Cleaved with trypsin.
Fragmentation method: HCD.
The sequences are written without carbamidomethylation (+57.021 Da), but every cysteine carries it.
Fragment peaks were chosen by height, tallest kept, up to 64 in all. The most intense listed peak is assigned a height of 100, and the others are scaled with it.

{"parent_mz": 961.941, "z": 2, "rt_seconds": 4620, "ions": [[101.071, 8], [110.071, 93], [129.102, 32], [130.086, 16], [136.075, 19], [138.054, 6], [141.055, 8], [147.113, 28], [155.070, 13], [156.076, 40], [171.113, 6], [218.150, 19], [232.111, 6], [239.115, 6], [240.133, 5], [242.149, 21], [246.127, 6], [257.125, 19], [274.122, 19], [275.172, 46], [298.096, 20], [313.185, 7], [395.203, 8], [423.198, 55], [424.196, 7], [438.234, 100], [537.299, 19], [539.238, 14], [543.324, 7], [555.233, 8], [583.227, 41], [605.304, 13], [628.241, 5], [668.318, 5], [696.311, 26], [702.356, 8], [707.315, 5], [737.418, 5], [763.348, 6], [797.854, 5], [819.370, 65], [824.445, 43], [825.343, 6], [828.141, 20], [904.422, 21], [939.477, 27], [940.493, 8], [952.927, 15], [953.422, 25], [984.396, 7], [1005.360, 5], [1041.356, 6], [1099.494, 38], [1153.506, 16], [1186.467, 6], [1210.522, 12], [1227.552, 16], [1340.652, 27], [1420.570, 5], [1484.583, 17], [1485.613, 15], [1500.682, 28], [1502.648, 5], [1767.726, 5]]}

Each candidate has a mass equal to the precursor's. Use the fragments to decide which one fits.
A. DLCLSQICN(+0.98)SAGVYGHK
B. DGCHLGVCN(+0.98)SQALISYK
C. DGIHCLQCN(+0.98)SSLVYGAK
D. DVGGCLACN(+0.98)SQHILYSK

Best fit: C
Matched ions (b and y): 2 for A, 4 for B, 19 for C and 2 for D.

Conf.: very high
Peak assignments: Imm-Q at 101.071, Imm-H at 110.071, y1-H2O at 129.102, y1-NH3 at 130.086, Imm-Y at 136.075, y1 at 147.113, GI internal at 171.113, y2 at 218.150, LQ internal at 242.149, CL-CO internal at 246.127, CL internal at 274.122, y3 at 275.172, HC internal at 298.096, a4 at 395.203, b4 at 423.198, y4 at 438.234, y5 at 537.299, HCLQ internal at 539.238, a5 at 555.233, b5 at 583.227, b11-H2O++ at 628.241, a6 at 668.318, b6 at 696.311, y7 at 737.418, y14++ at 819.370, y8 at 824.445, y16++ at 904.422, y9 at 939.477, precursor-H2O++ at 952.927, precursor-NH3++ at 953.422, b8 at 984.396, y10 at 1099.494, b10 at 1186.467, y11-NH3 at 1210.522, y11 at 1227.552, y12 at 1340.652, y13 at 1500.682